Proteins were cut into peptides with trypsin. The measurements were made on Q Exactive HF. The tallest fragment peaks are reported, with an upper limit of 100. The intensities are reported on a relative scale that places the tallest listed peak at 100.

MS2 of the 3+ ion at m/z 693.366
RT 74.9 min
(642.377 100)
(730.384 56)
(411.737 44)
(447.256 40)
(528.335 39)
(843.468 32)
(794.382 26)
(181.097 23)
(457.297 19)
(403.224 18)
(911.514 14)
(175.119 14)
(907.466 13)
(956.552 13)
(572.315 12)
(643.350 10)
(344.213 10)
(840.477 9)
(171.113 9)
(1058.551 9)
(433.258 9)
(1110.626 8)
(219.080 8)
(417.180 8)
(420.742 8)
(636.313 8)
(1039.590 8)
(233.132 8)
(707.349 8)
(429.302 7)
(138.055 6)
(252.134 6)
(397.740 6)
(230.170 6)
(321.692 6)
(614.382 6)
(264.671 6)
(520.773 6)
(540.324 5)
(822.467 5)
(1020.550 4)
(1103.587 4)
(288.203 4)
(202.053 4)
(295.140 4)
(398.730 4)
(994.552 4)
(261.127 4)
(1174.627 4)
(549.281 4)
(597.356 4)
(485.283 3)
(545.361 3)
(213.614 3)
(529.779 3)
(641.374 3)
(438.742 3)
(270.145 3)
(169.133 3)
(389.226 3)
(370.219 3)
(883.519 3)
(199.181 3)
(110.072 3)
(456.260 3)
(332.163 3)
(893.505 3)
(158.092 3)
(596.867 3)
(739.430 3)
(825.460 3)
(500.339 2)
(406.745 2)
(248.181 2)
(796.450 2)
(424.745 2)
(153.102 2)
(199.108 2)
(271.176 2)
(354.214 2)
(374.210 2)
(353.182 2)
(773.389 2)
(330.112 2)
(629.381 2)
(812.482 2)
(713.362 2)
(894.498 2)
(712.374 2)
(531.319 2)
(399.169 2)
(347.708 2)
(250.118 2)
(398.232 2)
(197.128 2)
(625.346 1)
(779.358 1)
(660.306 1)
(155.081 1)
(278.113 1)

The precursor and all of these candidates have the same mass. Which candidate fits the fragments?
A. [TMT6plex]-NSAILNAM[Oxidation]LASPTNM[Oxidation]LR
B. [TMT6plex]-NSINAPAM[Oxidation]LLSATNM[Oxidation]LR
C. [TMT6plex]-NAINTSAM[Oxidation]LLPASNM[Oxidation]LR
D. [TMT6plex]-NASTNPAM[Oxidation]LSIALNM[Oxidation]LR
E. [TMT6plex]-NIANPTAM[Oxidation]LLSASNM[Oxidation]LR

E, which is [TMT6plex]-NIANPTAM[Oxidation]LLSASNM[Oxidation]LR. Count the b and y ions that match: 4 for A, 4 for B, 8 for C, 4 for D and 16 for E.

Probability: 0.99
Annotated peaks:
mz,ion
642.38,b4
730.38,y7-CH4SO
528.34,b3
843.47,y8-CH4SO
794.38,y7
457.30,b2
911.51,b7
175.12,y1
907.47,y8
956.55,y9-CH4SO
572.32,y5-CH4SO
643.35,y6-CH4SO
344.21,b1
840.48,b6
1058.55,b8
417.18,PTAM[Oxidation] internal
636.31,y5
707.35,y6
429.30,a2
252.13,PTA-H2O internal
230.17,cleaved tag
614.38,a4
822.47,b6-H2O
1020.55,y9
1103.59,y10-CH4SO
288.20,y2
994.55,b8-CH4SO
1174.63,y11-CH4SO
549.28,y4
485.28,y4-CH4SO
270.15,PTA internal
883.52,a7
332.16,AM[Oxidation]L internal
893.51,b7-H2O
158.09,y1-NH3
739.43,b5
500.34,a3
271.18,y2-NH3
374.21,M[Oxidation]LL internal
812.48,a6
625.35,b4-NH3